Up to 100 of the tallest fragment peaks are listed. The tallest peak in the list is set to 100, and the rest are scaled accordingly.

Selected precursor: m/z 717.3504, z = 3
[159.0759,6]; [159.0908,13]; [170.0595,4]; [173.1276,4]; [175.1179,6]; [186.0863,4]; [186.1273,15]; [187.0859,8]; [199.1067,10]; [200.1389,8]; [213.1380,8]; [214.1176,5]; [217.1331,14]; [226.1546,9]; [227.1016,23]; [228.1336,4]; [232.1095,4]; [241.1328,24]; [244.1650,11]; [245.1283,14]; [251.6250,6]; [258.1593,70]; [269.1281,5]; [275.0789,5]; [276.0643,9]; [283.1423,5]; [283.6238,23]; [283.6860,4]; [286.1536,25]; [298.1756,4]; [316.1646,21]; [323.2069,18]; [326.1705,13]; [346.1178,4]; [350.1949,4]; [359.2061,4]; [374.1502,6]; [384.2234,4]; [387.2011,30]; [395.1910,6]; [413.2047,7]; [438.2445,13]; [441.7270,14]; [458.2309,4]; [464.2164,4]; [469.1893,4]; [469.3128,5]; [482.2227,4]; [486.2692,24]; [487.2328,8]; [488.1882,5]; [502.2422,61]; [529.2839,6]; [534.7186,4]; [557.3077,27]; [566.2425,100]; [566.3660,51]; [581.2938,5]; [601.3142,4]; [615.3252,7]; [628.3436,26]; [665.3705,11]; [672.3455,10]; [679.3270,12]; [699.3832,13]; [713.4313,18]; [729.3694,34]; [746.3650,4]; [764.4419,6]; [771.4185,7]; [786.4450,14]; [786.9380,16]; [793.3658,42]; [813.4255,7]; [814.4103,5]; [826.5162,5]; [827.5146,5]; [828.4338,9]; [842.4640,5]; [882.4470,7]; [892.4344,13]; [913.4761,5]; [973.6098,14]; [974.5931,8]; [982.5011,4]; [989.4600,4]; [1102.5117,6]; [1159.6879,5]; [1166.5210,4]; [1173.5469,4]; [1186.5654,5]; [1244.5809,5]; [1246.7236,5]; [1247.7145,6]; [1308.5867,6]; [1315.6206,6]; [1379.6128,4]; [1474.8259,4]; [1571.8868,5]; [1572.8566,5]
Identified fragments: 175.1179 y1 +R, 469.1893 y3 +M(ox)M(ox), 566.2425 y4 +P, 283.6238 y4++, 679.3270 y5 +I, 793.3658 y6 +N, 892.4344 y7 +V, 1166.5210 y9 +NC(cam), 1308.5867 y11 +AA, 1379.6128 y12 +A, 982.5011 y18++, 286.1536 b2 +WV, 601.3142 b5 +PFA, 672.3455 b6 +A, 771.4185 b7 +V, 842.4640 b8 +A, 913.4761 b9 +A, 502.2422 y4-CH4SO, 251.6250 y4-CH4SO++, 615.3252 y5-CH4SO, 729.3694 y6-CH4SO, 828.4338 y7-CH4SO, 1102.5117 y9-CH4SO, 1173.5469 y10-CH4SO, 1244.5809 y11-CH4SO, 1315.6206 y12-CH4SO, 258.1593 a2, 214.1176 int(AAA), 316.1646 int(PFA), 346.1178 int(ANC(cam)), 374.1502 int(NC(cam)V), 387.2011 int(PFAA), 486.2692 int(PFAAV), 487.2328 int(C(cam)VNI), 488.1882 int(NC(cam)VN), 557.3077 int(PFAAVA), 159.0908 immonium W
Leading candidate: WVPFAAVAAANC(cam)VNIPM(ox)M(ox)R
Certainty: confident, 99%
Alternatives: nothing close
Modifications: carbamidomethylation on C12, oxidation on M17 and oxidation on M18
Precursor error: +1.1 ppm
Matched intensity: 53%
Cleavages seen: 14 of 18
From protein: Sideroflexin-2 (SFXN2, Q96NB2)
Position in protein: 178-196
Protein's organism: Homo sapiens
Measured neutral mass: 2149.029 Da

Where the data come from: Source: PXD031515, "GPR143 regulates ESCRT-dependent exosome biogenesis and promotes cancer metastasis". Source organism: Homo sapiens. Tandem mass spectra were obtained on Q Exactive.